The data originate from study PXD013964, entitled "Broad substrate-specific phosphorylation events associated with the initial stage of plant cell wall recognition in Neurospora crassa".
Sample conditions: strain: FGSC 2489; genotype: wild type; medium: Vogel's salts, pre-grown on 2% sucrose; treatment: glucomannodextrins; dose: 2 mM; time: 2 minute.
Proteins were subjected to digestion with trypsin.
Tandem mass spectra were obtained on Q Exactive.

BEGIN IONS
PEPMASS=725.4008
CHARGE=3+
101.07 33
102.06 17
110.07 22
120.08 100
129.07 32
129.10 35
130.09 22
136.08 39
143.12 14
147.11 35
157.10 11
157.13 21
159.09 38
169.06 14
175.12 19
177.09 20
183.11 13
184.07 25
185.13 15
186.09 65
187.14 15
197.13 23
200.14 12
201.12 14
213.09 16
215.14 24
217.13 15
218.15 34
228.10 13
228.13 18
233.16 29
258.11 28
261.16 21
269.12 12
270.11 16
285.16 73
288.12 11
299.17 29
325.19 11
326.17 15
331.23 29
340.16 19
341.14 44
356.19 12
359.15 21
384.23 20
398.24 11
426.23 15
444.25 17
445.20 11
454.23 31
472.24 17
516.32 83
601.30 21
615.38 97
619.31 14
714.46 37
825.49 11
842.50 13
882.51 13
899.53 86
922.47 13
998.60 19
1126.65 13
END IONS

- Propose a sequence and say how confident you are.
  AGETIFISSAAGAVGQVVGQIAK
Match confidence: very high

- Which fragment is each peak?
  101.07 -> a2+, 102.06 -> immonium E, 120.08 -> immonium F, 129.07 -> b2+, 129.10 -> y1-H2O+, 130.09 -> y1-NH3+, 147.11 -> y1+, 157.10 -> internal-VG, 157.13 -> internal-IA-CO, 185.13 -> internal-IA, 186.09 -> internal-GQ, 187.14 -> internal-TI-CO, 197.13 -> internal-TI-H2O, 200.14 -> y2-H2O+, 201.12 -> y2-NH3+, 215.14 -> internal-TI, 218.15 -> y2+, 228.13 -> internal-QV, 233.16 -> internal-IF-CO, 258.11 -> b3+, 261.16 -> internal-IF, 270.11 -> internal-GET-H2O, 285.16 -> internal-VGQ, 288.12 -> internal-GET, 299.17 -> internal-GQI, 331.23 -> y3+, 341.14 -> b4-H2O+, 356.19 -> internal-AVGQ, 359.15 -> b4+, 384.23 -> internal-VGQV, 398.24 -> internal-VGQI, 444.25 -> a5+, 454.23 -> b5-H2O+, 472.24 -> b5+, 516.32 -> y5+, 601.30 -> b6-H2O+, 615.38 -> y6+, 619.31 -> b6+, 714.46 -> y7+, 825.49 -> y8-NH3+, 842.50 -> y8+, 882.51 -> y9-NH3+, 899.53 -> y9+, 998.60 -> y10+, 1126.65 -> y12+